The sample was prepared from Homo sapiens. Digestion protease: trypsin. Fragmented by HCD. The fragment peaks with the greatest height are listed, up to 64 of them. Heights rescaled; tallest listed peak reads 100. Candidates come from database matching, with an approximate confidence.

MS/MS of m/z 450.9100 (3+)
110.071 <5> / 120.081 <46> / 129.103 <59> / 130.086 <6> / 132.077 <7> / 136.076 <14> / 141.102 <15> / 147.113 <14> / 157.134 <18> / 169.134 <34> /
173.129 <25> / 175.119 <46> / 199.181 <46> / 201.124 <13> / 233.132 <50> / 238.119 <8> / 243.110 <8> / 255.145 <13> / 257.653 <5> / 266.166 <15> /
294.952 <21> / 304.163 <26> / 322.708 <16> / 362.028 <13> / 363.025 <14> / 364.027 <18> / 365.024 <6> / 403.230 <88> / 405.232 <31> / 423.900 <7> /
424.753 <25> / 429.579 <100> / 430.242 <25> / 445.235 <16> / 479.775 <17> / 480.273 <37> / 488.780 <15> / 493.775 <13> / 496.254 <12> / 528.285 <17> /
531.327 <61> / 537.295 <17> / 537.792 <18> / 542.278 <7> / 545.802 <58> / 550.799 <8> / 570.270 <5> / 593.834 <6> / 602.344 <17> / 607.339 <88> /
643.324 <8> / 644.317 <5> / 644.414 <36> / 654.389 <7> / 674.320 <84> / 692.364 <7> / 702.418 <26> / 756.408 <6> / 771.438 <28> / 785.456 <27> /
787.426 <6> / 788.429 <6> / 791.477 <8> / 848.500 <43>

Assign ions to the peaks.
[(120.081, "F immonium"), (175.119, "y1"), (233.132, "a2"), (243.110, "NQ internal"), (257.653, "y4-NH3++"), (266.166, "y4++"), (304.163, "y2"), (322.708, "y5++"), (403.230, "y3"), (424.753, "y7++"), (429.579, "precursor-CH4SO+++"), (445.235, "precursor-NH3+++"), (479.775, "y8-H2O++"), (480.273, "y8-NH3++"), (488.780, "y8++"), (496.254, "b5-CH4SO"), (531.327, "y4"), (537.295, "y9-NH3++"), (537.792, "y9-NH3++ iso1"), (545.802, "y9++"), (593.834, "y10-NH3++"), (602.344, "y10++"), (643.324, "b6-CH4SO"), (644.414, "y5"), (756.408, "b7-CH4SO"), (791.477, "y6"), (848.500, "y7")]

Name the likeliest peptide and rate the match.
M(ox)LNQGFLKVER, 0.90

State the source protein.
F-box only protein 28 (FBXO28, Q9NVF7), residues 101 to 111.

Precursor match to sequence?
Theoretical m/z = 450.9115, thus error = -3.2 ppm.

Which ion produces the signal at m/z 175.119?
m/z: 175.119 | Ion: y1 | Description: the last residue (R), charge 1+

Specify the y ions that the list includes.
y1, y2, y3, y4, y5, y6, y7, y8, y9 and y10.